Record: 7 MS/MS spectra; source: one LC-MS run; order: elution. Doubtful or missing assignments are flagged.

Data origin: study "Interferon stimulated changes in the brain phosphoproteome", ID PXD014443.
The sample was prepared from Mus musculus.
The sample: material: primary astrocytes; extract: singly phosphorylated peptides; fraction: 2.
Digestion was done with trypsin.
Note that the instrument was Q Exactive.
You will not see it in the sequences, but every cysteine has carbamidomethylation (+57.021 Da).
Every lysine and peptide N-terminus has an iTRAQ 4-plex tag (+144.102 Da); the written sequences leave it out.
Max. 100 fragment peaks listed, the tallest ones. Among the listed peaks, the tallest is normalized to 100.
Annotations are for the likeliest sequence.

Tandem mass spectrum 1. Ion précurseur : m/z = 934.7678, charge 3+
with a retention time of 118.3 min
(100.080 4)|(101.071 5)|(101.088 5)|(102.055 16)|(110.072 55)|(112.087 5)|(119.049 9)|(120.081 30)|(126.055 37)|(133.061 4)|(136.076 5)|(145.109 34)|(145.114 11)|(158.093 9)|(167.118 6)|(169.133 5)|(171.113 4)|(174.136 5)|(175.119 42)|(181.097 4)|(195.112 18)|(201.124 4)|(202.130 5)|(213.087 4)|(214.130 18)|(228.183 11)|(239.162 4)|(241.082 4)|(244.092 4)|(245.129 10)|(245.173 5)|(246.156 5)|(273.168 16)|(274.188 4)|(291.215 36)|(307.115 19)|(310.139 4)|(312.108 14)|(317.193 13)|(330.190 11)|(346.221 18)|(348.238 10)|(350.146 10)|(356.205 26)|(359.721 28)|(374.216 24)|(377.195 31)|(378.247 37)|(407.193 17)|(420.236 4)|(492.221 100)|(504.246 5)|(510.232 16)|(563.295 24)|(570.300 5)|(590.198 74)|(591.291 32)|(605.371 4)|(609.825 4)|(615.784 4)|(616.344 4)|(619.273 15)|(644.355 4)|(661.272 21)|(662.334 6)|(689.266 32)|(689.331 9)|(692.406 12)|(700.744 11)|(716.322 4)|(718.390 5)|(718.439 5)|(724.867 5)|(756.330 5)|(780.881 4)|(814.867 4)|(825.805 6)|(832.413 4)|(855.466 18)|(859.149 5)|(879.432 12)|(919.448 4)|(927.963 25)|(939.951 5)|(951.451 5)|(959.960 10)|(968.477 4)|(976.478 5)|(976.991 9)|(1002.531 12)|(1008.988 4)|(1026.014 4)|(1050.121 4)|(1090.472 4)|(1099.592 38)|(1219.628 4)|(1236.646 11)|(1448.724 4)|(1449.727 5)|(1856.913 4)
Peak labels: y1 +K 291.215 | y2 +S 378.247 | y4 +NI 605.371 | y5 +S 692.406 | y6 +Y 855.466 | y7 +F 1002.531 | y8 +P 1099.592 | y9 +H 1236.646 | y11 +PD 1448.724 | y11^2 724.867 | y15^2 959.960 | b1 +S(+79.97) 312.108 | b3 +YD 590.198 | b4 +V 689.266 | y1-NH3 274.188 | y9-NH3 1219.628 | y9-H2O^2 609.825 | y12-NH3^2 780.881 | y15-CH4SO^2 927.963 | y15-NH3^2 951.451 | b2-H3PO4 377.195 | b3-H3PO4 492.221 | b4-H3PO4 591.291 | a4 661.272 | int. PP-CO 167.118 | int. PP 195.112 | int. IS 201.124 | int. PD 213.087 | int. PF 245.129 | int. PDH 350.146 | E immonium 102.055 | H immonium 110.072 | F immonium 120.081 | Y immonium 136.076 | cleaved tag 145.109 | y11 13C 1449.727
Assignment: S(+79.97)YDVPPPPM(+15.99)EPDHPFYSNISK as its M+1 isotope
ID confidence: 0.99
Elemental formula: C119[13C]6H182N27[15N]2O40PS | Source protein: Phosphoglycerate mutase 1 (Pgam1, Q9DBJ1)

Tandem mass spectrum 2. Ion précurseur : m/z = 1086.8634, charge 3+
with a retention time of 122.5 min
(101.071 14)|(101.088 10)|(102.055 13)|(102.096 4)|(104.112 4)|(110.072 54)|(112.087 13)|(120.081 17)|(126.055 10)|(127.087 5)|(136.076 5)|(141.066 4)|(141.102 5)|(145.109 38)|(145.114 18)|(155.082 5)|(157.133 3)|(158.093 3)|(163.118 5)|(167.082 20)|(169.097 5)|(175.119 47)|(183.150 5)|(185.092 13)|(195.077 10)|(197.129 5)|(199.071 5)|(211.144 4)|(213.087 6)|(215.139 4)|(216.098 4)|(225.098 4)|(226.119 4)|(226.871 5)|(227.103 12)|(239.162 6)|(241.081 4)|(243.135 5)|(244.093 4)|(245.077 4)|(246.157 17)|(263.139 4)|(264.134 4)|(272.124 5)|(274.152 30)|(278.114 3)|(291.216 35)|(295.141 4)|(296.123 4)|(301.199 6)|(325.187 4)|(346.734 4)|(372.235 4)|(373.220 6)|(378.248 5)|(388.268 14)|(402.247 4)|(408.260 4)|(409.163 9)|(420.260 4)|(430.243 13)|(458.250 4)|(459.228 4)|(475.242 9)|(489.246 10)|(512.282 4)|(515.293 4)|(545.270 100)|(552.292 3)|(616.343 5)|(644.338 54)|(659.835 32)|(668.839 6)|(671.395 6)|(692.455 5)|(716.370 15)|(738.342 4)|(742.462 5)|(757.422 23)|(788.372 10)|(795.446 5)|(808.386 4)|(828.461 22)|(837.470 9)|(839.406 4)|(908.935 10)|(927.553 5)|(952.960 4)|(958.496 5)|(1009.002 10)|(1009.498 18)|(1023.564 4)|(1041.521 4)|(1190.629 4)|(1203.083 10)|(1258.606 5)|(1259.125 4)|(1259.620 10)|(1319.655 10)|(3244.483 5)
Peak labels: y1 +R 175.119 | y6 671.395 | b1 +E 274.152 | b2 +V 373.220 | b3 +G 430.243 | b4 +D 545.270 | b5 +V 644.338 | b6 +I 757.422 | b7 +A 828.461 | y1-NH3 158.093 | y4-NH3 458.250 | y8-H3PO4 837.470 | y12-H3PO4^2 659.835 | y18-H3PO4^2 908.935 | y20-H3PO4^2 1009.002 | a1 246.157 | a3 402.247 | a5 616.343 | int. SP-H2O 167.082 | int. SP 185.092 | int. PV 197.129 | int. SQ 216.098 | int. HS 225.098 | int. EP 227.103 | int. VGD 272.124 | Q immonium 101.071 | E immonium 102.055 | H immonium 110.072 | R-NH3 immonium 112.087 | cleaved tag 145.109 | y20-H3PO4^2 13C 1009.498
Assignment: EVGDVIALSDISPSGAADHSQEPS(+79.97)PVGSRR as its M+1 isotope
ID confidence: 0.80
Lower-ranked matches: something unlisted (confidence 0.20)

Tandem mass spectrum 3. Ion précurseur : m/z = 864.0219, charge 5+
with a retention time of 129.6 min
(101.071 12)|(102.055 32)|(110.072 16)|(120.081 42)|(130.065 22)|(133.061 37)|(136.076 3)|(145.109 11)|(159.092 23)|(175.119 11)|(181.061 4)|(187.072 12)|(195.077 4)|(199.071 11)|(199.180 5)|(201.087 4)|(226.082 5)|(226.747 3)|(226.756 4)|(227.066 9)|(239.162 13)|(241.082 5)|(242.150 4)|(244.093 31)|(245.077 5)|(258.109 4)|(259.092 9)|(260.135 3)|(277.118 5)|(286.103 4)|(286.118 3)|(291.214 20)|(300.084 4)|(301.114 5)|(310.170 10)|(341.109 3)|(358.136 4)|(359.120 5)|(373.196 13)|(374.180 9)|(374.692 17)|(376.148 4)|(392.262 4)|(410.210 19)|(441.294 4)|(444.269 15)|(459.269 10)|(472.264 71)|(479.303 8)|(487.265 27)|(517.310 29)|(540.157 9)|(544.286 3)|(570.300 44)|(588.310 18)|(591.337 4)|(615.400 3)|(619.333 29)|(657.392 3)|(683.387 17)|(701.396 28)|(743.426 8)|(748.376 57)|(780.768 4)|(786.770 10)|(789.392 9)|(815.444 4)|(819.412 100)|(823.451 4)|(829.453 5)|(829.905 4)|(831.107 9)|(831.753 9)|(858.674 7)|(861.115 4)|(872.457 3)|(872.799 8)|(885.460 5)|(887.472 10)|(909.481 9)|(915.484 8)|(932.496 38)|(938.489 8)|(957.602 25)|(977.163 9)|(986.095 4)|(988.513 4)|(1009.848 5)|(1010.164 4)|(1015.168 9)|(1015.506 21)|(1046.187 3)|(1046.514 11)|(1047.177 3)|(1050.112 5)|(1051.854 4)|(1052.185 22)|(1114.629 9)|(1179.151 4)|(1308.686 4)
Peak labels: y1 +K 291.214 | y3 +PE 517.310 | y6 +PAK 957.602 | y6^2 479.303 | y7^2 +K 615.400 | y13^3 657.392 | y14^2 +E 1050.112 | y15^2 +E 1114.629 | y15^3 743.426 | y16^2 +E 1179.151 | y17^3 +E 829.453 | y19^3 +EE 915.484 | b3 +GGN 373.196 | b4 +V 472.264 | b5 +F 619.333 | b6 +E 748.376 | b7 +A 819.412 | b8 +L 932.496 | a4 444.269 | a5 591.337 | int. QDD 359.120 | int. KPA 441.294 | Q immonium 101.071 | E immonium 102.055 | F immonium 120.081 | cleaved tag 145.109
Assignment: GGNVFEALIQDDS(+79.97)EEEEEEEENRVLKPAKPEK as its M+2 isotope
ID confidence: 0.70
Lower-ranked matches: GGNVFEALIQ(+0.98)DDS(+79.97)EEEEEEEENRVLKPAKPEK as its M+1 isotope (confidence 0.25)
Source protein: ATP-binding cassette sub-family F member 1 (Abcf1, Q6P542)

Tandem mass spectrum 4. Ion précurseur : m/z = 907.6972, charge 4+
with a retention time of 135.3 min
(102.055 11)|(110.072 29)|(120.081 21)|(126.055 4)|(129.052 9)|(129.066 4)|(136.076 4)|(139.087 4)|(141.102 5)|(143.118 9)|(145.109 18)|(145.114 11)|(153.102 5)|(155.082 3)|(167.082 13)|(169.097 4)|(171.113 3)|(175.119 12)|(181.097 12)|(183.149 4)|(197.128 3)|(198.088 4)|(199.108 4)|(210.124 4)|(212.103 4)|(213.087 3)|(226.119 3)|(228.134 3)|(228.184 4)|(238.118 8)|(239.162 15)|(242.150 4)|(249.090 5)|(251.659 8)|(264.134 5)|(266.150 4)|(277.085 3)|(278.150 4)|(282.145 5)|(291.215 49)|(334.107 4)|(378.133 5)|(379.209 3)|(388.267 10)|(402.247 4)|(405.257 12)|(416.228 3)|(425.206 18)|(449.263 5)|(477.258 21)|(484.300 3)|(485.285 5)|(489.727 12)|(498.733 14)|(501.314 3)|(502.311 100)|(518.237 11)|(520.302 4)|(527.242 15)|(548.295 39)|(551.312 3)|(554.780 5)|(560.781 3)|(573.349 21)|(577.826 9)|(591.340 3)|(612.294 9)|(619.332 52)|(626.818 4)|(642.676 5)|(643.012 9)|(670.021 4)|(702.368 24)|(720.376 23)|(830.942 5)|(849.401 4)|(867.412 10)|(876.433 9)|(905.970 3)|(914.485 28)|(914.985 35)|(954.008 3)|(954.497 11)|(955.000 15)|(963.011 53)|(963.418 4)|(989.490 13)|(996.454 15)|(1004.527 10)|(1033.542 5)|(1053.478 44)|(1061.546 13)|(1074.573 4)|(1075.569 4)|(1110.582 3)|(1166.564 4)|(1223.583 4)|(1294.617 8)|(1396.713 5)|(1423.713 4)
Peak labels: y1 +K 291.215 | y2 +N 405.257 | y3 +P 502.311 | y3^2 251.659 | y4 +A 573.349 | y9 1074.573 | y16^2 914.485 | y17^2 +P 963.011 | b3 +FGQ 477.258 | b4 +A 548.295 | b5 +A 619.332 | b6 +T 720.376 | b7 +M(+15.99) 867.412 | b8 +E 996.454 | b9 +G 1053.478 | b10 +I 1166.564 | b11 +G 1223.583 | b12 +A 1294.617 | y3-H2O 484.300 | y3-NH3 485.285 | y6-H2O^2 416.228 | y16-NH3^2 905.970 | y17-H2O^2 954.008 | y17-NH3^2 954.497 | y18-H3PO4^2 1004.527 | y20-H3PO4^2 1061.546 | b6-H2O 702.368 | b7-H2O 849.401 | a3 449.263 | a4 520.302 | a5 591.340 | int. GA 129.066 | int. PA-CO 141.102 | int. GI-CO 143.118 | int. PG 155.082 | int. PA 169.097 | int. GI 171.113 | int. PN 212.103 | int. APG 226.119 | int. GIG 228.134 | int. IGA 242.150 | int. TM(+15.99) 249.090 | int. PPA 266.150 | int. M(+15.99)E 277.085 | int. M(+15.99)EG 334.107 | int. TM(+15.99)E 378.133 | E immonium 102.055 | F immonium 120.081 | cleaved tag 145.109 | y16^2 13C 914.985 | y17-NH3^2 13C 955.000 | y9 13C 1075.569
Assignment: FGQAATM(+15.99)EGIGAIGGT(+79.97)PPAFNRPAPGAEFAPNK as its M+1 isotope
ID confidence: 0.99
Elemental formula: C153[13C]6H245N42[15N]2O49PS | Source protein: Non-POU domain-containing octamer-binding protein (Nono, Q99K48)

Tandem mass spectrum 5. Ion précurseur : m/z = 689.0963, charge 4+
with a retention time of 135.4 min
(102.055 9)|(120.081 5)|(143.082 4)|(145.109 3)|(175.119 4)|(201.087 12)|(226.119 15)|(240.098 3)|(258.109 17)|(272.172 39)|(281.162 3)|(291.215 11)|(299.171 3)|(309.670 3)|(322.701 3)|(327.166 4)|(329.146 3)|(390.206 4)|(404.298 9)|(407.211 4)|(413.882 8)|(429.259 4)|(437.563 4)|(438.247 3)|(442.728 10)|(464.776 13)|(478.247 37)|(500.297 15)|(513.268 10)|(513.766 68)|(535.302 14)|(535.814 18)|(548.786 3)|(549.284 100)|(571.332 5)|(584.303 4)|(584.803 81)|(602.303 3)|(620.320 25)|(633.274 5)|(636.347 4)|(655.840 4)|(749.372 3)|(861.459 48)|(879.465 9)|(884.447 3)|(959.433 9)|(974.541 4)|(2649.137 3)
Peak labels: y1 +R 175.119 | y2 +P 272.172 | y5 +PPS(+79.97) 633.274 | y8 +PQT 959.433 | b2 +KS(+79.97) 584.303 | b5^2 +SAA 407.211 | b6 +A 884.447 | b6^2 442.728 | b7^2 +A 478.247 | b8^2 +A 513.766 | b9^2 +A 549.284 | b10^2 +A 584.803 | b11^2 +A 620.320 | b12^2 +A 655.840 | y4-H3PO4 438.247 | y5-H3PO4 535.302 | y6-H3PO4 636.347 | y8-H3PO4 861.459 | y9-H3PO4 974.541 | b3-H2O^2 327.166 | b4-H3PO4^2 322.701 | b7-H3PO4^2 429.259 | b8-H3PO4^2 464.776 | b9-H3PO4^2 500.297 | b10-H3PO4^2 535.814 | b11-H3PO4^2 571.332 | int. AA 143.082 | int. AE 201.087 | int. PQ 226.119 | int. AEG-H2O 240.098 | int. AEG 258.109 | int. AAEG 329.146 | E immonium 102.055 | cleaved tag 145.109
Assignment: KS(+79.97)SAAAAAAAAAEGALLPQTPPS(+79.97)PR as its M+1 isotope
ID confidence: 0.80
Lower-ranked matches: KSS(+79.97)AAAAAAAAAEGALLPQTPPS(+79.97)PR as its M+1 isotope (confidence 0.15)
Source protein: Ras-specific guanine nucleotide-releasing factor RalGPS2 (Ralgps2, Q9ERD6)

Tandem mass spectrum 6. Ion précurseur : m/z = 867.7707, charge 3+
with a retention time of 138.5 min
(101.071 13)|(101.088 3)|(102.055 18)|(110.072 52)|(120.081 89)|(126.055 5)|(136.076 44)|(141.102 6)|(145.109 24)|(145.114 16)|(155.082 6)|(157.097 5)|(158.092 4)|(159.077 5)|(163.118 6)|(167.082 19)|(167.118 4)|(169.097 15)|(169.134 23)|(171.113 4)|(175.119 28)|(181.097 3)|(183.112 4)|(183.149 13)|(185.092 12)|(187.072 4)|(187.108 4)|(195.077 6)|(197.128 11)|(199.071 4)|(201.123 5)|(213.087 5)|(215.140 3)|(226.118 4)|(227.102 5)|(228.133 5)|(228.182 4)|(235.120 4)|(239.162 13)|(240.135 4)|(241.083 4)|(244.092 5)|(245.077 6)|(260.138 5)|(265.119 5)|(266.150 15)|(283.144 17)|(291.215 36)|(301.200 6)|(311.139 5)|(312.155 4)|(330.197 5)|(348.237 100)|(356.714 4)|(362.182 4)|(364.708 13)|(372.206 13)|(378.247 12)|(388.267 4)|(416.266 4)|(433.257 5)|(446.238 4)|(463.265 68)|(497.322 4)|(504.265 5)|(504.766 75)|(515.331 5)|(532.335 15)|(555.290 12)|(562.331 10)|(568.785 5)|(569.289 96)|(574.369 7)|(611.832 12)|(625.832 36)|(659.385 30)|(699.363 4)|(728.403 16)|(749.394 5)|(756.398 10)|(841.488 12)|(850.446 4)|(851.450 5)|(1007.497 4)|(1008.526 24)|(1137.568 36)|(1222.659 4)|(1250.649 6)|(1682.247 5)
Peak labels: y1 +K 291.215 | y2 +G 348.237 | y3 +N(+0.98) 463.265 | y4 +V 562.331 | y5 +P 659.385 | y5^2 330.197 | b1 +D 260.138 | b2 +K 532.335 | b6 1008.526 | b6^2 504.766 | b7 +E 1137.568 | b7^2 569.289 | b8 +I 1250.649 | b8^2 625.832 | b9^2 +F 699.363 | y3-NH3 446.238 | y6-H2O 728.403 | y6-H2O^2 364.708 | y7-H2O 841.488 | b4-H2O^2 356.714 | a8 1222.659 | int. SP-CO 157.097 | int. SP-H2O 167.082 | int. PV-CO 169.134 | int. LS-H2O 183.112 | int. SP 185.092 | int. PV 197.128 | int. LS 201.123 | int. TL 215.140 | int. DE 245.077 | int. TY 265.119 | int. PVN(+0.98) 312.155 | E immonium 102.055 | F immonium 120.081 | Y immonium 136.076 | cleaved tag 145.109
Assignment: DKPTYDEIFY(+79.97)TLSPVN(+0.98)GK as its M+1 isotope
ID confidence: 0.70
Lower-ranked matches: something unlisted (confidence 0.30)

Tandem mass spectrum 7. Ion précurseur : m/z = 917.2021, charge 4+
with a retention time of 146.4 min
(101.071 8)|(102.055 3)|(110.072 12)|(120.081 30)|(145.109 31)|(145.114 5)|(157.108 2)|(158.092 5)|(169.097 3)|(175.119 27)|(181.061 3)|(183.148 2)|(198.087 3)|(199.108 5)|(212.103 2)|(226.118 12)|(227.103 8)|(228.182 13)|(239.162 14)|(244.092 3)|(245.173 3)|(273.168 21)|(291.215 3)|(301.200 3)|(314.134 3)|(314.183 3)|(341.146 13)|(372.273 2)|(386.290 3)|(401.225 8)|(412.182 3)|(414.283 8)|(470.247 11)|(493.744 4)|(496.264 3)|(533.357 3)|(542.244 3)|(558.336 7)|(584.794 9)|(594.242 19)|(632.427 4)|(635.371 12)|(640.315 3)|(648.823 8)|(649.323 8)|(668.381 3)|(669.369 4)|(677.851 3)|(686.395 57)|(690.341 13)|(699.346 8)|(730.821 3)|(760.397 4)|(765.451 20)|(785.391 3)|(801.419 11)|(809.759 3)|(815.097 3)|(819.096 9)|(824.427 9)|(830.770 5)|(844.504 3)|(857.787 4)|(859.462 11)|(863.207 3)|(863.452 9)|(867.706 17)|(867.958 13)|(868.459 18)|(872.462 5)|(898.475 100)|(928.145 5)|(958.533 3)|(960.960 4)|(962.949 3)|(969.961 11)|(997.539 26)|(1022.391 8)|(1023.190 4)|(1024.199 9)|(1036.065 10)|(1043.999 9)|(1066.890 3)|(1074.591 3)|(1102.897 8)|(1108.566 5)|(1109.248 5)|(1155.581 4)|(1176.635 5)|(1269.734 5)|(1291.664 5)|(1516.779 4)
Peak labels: y1 +R 175.119 | y6 558.336 | y7 +Q 686.395 | y8 +D 801.419 | y9 +P 898.475 | y10 +V 997.539 | y11 +K 1269.734 | y11^2 635.371 | y13^2 +FL 765.451 | y18^2 1036.065 | b1 +Q 273.168 | b2 +Q 401.225 | y1-H2O 157.108 | y1-NH3 158.092 | y3-NH3 314.183 | y7-NH3 669.369 | b3-H3PO4 470.247 | b8-H3PO4^2 493.744 | a1 245.173 | int. PE-CO 199.108 | int. PE 227.103 | int. DQ 244.092 | int. PES 314.134 | int. PDQ 341.146 | int. KV 372.273 | int. LK 386.290 | int. FLK 533.357 | int. PESLD 542.244 | int. FLKV 632.427 | Q immonium 101.071 | E immonium 102.055 | F immonium 120.081 | cleaved tag 145.109
Assignment: QQS(+79.97)TGSDRLSQT(+79.97)PESLDFLKVPDQGVAGVR as its M+2 isotope
ID confidence: 0.50
Lower-ranked matches: QQS(+79.97)TGSDRLS(+79.97)QTPESLDFLKVPDQGVAGVR as its M+2 isotope (confidence 0.15); QQST(+79.97)GSDRLSQT(+79.97)PESLDFLKVPDQGVAGVR as its M+2 isotope (confidence 0.05); something unlisted (confidence 0.30)